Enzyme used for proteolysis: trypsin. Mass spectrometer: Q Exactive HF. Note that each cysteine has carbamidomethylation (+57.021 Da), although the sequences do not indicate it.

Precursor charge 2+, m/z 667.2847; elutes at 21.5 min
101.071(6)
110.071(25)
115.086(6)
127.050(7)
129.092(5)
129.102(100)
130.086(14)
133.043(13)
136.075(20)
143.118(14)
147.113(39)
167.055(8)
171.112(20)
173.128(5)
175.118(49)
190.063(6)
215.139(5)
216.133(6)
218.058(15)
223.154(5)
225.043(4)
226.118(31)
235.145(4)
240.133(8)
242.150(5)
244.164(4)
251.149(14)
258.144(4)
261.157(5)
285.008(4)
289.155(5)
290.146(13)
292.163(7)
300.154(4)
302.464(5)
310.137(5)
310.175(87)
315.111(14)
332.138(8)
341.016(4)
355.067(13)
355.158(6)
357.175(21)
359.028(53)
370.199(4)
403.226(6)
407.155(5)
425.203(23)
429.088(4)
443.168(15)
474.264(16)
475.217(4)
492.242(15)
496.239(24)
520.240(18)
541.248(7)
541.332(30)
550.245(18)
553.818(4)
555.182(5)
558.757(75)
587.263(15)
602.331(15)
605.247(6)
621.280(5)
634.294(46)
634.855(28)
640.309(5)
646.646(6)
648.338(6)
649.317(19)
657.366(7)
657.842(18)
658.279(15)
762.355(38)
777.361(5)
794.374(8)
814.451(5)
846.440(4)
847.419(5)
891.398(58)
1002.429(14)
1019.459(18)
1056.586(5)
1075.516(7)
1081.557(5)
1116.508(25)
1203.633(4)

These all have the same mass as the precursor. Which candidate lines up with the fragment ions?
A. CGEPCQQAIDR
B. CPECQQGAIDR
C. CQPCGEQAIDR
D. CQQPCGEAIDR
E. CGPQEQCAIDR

Option E. Compare the matched b and y ions: 9 for A, 5 for B, 6 for C, 5 for D and 14 for E.

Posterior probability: 0.99
Labelled peaks: 101.07 is imm. Q | 133.04 is a1 | 175.12 is y1 | 190.06 is a2 | 218.06 is b2 | 290.15 is y2 | 300.15 is int(AID) | 315.11 is b3 | 355.16 is int(PQE) | 403.23 is y3 | 443.17 is b4 | 474.26 is y4 | 550.25 is y9-NH3^2 | 555.18 is b5-NH3 | 558.76 is y9^2 | 587.26 is y10^2 | 634.29 is y5 | 658.28 is precursor-H2O^2 | 762.36 is y6 | 891.40 is y7 | 1002.43 is y8-NH3 | 1019.46 is y8 | 1116.51 is y9